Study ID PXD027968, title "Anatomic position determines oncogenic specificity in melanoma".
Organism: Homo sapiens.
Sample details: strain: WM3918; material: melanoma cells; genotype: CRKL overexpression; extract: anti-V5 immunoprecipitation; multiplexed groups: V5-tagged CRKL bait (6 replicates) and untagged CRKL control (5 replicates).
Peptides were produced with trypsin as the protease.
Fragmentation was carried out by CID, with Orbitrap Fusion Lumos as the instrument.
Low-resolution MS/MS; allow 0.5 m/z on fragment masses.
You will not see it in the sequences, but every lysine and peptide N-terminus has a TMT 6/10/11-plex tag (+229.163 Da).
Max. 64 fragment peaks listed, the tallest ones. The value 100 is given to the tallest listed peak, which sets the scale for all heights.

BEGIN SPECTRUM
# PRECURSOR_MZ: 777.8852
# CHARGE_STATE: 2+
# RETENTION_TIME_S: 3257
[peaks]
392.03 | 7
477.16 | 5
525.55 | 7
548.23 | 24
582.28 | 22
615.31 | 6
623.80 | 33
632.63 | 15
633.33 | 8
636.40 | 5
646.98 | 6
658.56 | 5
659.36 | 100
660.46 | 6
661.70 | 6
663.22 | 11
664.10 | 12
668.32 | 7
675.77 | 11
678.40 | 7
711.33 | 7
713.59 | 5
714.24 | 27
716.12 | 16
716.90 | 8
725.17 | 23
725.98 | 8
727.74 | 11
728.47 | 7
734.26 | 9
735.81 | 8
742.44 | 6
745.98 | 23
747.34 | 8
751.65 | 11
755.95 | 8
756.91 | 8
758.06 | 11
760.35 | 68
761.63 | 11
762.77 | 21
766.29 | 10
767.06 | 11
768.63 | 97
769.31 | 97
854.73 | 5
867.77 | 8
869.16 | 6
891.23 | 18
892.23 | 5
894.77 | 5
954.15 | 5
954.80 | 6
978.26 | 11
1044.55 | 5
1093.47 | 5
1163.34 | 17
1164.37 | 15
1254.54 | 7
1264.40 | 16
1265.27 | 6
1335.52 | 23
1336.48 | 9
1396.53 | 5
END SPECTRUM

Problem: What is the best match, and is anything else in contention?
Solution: LNTTTMSNATANS 99%

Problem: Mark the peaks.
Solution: b4 (659.36), precursor-H2O^2 (768.63), b5 (760.35), b11 (1335.52), b6 (891.23), b9 (1163.34), b10 (1264.40), b9 M+1 (1164.37), y7 (664.10), b7 (978.26), b11 M+1 (1336.48), y4 (392.03), b5-H2O (742.44), y7-NH3 (646.98), b4 M+1 (660.46), b10 M+1 (1265.27), b6 M+1 (892.23)

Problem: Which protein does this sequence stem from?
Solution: Protein regulator of cytokinesis 1 (PRC1, O43663), residues 488 to 500.